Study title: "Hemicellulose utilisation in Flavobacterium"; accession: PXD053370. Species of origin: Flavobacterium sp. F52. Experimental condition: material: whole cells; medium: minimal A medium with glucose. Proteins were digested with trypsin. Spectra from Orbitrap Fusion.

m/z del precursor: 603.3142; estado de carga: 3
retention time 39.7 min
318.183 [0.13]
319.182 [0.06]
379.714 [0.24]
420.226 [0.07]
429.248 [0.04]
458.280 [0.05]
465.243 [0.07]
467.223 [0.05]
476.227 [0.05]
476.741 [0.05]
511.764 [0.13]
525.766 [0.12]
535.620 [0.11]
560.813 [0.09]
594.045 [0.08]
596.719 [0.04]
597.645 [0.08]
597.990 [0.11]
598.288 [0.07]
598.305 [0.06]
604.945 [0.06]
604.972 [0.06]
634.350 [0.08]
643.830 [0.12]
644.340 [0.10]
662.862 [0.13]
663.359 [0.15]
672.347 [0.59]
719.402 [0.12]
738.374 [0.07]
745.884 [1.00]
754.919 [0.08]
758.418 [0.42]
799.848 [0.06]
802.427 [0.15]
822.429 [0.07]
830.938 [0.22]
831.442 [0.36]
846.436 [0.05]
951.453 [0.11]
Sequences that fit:
1) FGIFGDGKEVPQLAMAK, confident
Formula: C83H130N20O23S
Calculated monoisotopic mass: 1806.9338 Da
Bond coverage: 8 of 16
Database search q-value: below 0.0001
Observed mass: 1806.921 Da
Residues whose order the peaks leave open: D6-E9, P11-L13, A14-K17
Ion assignments:
318.183 [0.13] (b(3)+)
319.182 [0.06] (?)
379.714 [0.24] (y(7)++)
420.226 [0.07] (y(4)+)
429.248 [0.04] (y(8)++)
458.280 [0.05] (?)
465.243 [0.07] (b(4)+)
467.223 [0.05] (b(9)-H2O++)
476.227 [0.05] (b(9)++)
476.741 [0.05] (?)
511.764 [0.13] (?)
525.766 [0.12] (b(10)++)
535.620 [0.11] (?)
560.813 [0.09] (?)
594.045 [0.08] (?)
596.719 [0.04] (?)
597.645 [0.08] (parent-NH3+++)
597.990 [0.11] (?)
598.288 [0.07] (?)
598.305 [0.06] (?)
604.945 [0.06] (?)
604.972 [0.06] (?)
634.350 [0.08] (?)
643.830 [0.12] (y(12)++)
644.340 [0.10] (y(6)-NH3+)
662.862 [0.13] (?)
663.359 [0.15] (?)
672.347 [0.59] (y(13)++)
719.402 [0.12] (?)
738.374 [0.07] (?)
745.884 [1.00] (y(14)++)
754.919 [0.08] (?)
758.418 [0.42] (y(7)+)
799.848 [0.06] (?)
802.427 [0.15] (y(15)++)
822.429 [0.07] (?)
830.938 [0.22] (y(16)++)
831.442 [0.36] (y(16)++ isotope)
846.436 [0.05] (?)
951.453 [0.11] (b(9)+)